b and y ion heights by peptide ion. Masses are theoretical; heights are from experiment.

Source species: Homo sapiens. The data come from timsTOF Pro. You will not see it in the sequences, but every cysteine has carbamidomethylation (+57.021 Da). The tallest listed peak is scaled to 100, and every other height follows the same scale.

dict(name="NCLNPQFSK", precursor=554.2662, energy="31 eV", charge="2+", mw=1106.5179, moz=np.array([234.145, 275.081, 381.213, 388.165, 502.208, 509.272, 599.261, 606.325, 720.367, 833.452, 874.388, 993.482]), y=np.array([7, 52, 28, 62, 17, 21, 8, 100, 47, 52, 32, 12]), ion=["y2", "b2", "y3", "b3", "b4", "y4", "b5", "y5", "y6", "y7", "b7", "y8"])

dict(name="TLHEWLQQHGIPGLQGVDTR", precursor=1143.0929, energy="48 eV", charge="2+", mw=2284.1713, moz=np.array([276.167, 667.320, 908.462, 942.500, 1055.584, 1112.606, 1230.601]), y=np.array([18, 100, 75, 81, 55, 59, 58]), ion=["y2", "b5", "b7", "y9", "y10", "y11", "b10"])

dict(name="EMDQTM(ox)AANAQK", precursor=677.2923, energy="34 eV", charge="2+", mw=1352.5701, moz=np.array([346.208, 531.289, 602.326, 749.361, 823.296, 850.409, 1093.494]), y=np.array([35, 26, 61, 100, 43, 27, 31]), ion=["y3", "y5", "y6", "y7", "b7", "y8", "y10"])

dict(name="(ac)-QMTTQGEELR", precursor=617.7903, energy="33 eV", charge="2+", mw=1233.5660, moz=np.array([288.203, 504.212, 546.288, 818.335, 933.464, 947.378]), y=np.array([87, 49, 67, 37, 70, 100]), ion=["y2", "b4", "y4", "b7", "y8", "b8"])

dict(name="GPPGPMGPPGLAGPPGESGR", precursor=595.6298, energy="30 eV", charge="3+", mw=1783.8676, moz=np.array([232.140, 319.172, 448.215, 505.237, 602.289, 690.340, 788.376, 815.904, 845.397]), y=np.array([91, 54, 73, 52, 69, 90, 30, 100, 54]), ion=["y2", "y3", "y4", "y5", "y6", "y15 2+", "b9", "y18 2+", "b10"])

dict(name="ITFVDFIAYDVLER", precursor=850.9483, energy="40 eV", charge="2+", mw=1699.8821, moz=np.array([215.139, 362.207, 417.246, 461.276, 516.314, 576.303, 631.341, 723.371, 794.404, 836.455, 865.441, 978.525, 1125.594, 1240.621, 1339.689, 1486.758]), y=np.array([57, 87, 34, 61, 64, 27, 42, 65, 100, 6, 62, 43, 48, 47, 41, 26]), ion=["b2", "b3", "y3", "b4", "y4", "b5", "y5", "b6", "y6", "b7", "y7", "y8", "y9", "y10", "y11", "y12"])

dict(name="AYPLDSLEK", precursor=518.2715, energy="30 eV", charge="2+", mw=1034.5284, moz=np.array([235.108, 476.271, 647.304, 801.435, 964.499]), y=np.array([75, 85, 81, 100, 34]), ion=["b2", "y4", "b6", "y7", "y8"])

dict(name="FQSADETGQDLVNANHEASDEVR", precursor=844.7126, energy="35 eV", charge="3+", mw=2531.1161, moz=np.array([276.134, 363.166, 528.739, 549.230, 605.289, 621.279, 670.813, 779.321, 784.869, 805.369, 836.342, 848.898, 877.409, 927.932, 928.906, 942.428, 992.454, 1049.967, 1085.486, 1127.508, 1129.002, 1129.975, 1179.510]), y=np.array([80, 87, 89, 48, 72, 90, 58, 56, 59, 55, 49, 72, 78, 100, 86, 40, 14, 69, 42, 32, 32, 57, 36]), ion=["b2", "b3", "y9 2+", "b5", "y5", "y11 2+", "y12 2+", "b7", "y14 2+", "y7", "b8", "y15 2+", "y16 2+", "y17 2+", "b17 2+", "y8", "y18 2+", "y19 2+", "y20 2+", "y10", "y21 2+", "b21 2+", "b22 2+"])

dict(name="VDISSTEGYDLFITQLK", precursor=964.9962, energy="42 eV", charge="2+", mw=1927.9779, moz=np.array([260.197, 328.187, 489.303, 502.251, 602.387, 749.456, 977.567, 1140.630, 1180.537, 1197.651, 1326.694]), y=np.array([67, 100, 81, 64, 71, 80, 45, 80, 8, 52, 33]), ion=["y2", "b3", "y4", "b5", "y5", "y6", "y8", "y9", "b11", "y10", "y11"])

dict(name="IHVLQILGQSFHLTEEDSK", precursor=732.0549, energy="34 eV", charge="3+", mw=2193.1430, moz=np.array([251.150, 350.219, 463.303, 478.214, 479.727, 591.361, 607.257, 687.388, 689.318, 704.445, 708.305, 745.860, 802.402, 821.389, 922.973, 923.497, 958.448, 972.507, 981.010, 1002.609, 1024.526, 1089.641, 1192.548, 1320.607, 1377.628, 1486.853]), y=np.array([39, 79, 53, 22, 60, 45, 33, 56, 47, 35, 100, 44, 30, 68, 45, 44, 24, 37, 36, 19, 26, 57, 33, 32, 34, 13]), ion=["b2", "b3", "b4", "y4", "y8 2+", "b5", "y5", "b12 2+", "y12 2+", "b6", "y6", "y13 2+", "y14 2+", "y7", "y16 2+", "b16 2+", "y8", "y17 2+", "b17 2+", "b9", "b18 2+", "b10", "y10", "y11", "y12", "b13"])

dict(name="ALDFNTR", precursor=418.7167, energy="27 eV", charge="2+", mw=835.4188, moz=np.array([276.167, 300.155, 390.210, 537.278, 652.305]), y=np.array([100, 90, 73, 80, 88]), ion=["y2", "b3", "y3", "y4", "y5"])

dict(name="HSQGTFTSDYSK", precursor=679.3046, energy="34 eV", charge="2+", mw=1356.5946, moz=np.array([225.098, 234.145, 353.157, 397.208, 410.178, 511.226, 512.235, 599.267, 658.294, 700.315, 759.342, 846.374, 847.383, 948.431, 961.401, 1005.452, 1124.464, 1133.511, 1211.496, 1220.543]), y=np.array([63, 66, 32, 100, 38, 40, 38, 39, 15, 49, 6, 16, 33, 10, 57, 23, 24, 37, 18, 23]), ion=["b2", "y2", "b3", "y3", "b4", "b5", "y4", "y5", "b6", "y6", "b7", "b8", "y7", "y8", "b9", "y9", "b10", "y10", "b11", "y11"])

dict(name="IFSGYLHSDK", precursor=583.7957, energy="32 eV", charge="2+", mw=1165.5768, moz=np.array([405.213, 486.231, 568.277, 599.315, 681.361, 906.432, 1053.500]), y=np.array([35, 45, 100, 37, 92, 23, 27]), ion=["b4", "y4", "b5", "y5", "b6", "y8", "y9"])